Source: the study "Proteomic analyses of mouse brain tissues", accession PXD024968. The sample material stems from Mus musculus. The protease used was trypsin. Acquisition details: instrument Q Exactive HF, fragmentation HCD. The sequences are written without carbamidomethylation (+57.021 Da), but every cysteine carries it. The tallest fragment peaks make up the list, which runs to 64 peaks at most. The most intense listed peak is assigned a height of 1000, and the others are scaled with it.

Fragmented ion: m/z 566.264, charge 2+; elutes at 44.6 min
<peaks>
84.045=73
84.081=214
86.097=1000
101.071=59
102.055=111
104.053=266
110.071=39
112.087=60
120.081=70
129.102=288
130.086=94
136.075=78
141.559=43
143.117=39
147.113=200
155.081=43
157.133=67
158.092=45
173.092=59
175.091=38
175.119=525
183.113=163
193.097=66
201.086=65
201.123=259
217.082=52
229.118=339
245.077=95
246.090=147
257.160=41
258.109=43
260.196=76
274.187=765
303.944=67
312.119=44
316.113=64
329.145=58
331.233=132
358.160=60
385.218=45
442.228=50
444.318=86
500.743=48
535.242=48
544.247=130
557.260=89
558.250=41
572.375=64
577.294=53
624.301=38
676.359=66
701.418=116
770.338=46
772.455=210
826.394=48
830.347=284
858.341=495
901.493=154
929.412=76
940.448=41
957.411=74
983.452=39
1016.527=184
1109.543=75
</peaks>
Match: MNVFNTEVR, carrying a sodium ion in place of a proton (+21.982 Da) at an undetermined site 90%
From protein: Sarcoplasmic/endoplasmic reticulum calcium ATPase 1 (Atp2a1, Q8R429); Location: 452-460; Neutral mass: 1130.513 Da
Peak assignments: 274.187 [y2]; 175.119 [y1]; 858.341 [b7]; 830.347 [a7]; 104.053 [imm. M]; 246.090 [b2]; 557.260 [precursor-H2O^2+]; 929.412 [a8]; 957.411 [b8]; 120.081 [imm. F]; 112.087 [imm. R-NH3]; 500.743 [y8^2+]; 770.338 [y6-NH3]; 158.092 [y1-NH3]; 257.160 [y2-NH3]; 983.452 [y8-NH3]